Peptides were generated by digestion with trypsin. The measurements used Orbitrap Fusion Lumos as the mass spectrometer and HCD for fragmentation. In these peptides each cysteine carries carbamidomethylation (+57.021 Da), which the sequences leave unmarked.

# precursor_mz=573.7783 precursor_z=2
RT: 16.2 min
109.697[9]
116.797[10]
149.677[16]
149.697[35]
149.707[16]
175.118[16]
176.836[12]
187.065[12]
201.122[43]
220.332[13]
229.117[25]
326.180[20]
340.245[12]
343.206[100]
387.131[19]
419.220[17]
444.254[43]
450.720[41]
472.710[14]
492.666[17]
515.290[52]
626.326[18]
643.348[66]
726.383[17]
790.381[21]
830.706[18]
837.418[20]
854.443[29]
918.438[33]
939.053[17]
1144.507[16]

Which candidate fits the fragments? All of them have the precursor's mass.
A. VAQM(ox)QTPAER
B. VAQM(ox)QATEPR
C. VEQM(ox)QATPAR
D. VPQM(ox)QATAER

C

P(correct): 99%
Interpreted peaks:
175.118,y1
201.122,a2
229.117,b2
326.180,y3-NH3
343.206,y3
444.254,y4
450.720,y8-H2O^2
515.290,y5
626.326,y6-NH3
643.348,y6
726.383,y7-CH4SO
790.381,y7
854.443,y8-CH4SO
918.438,y8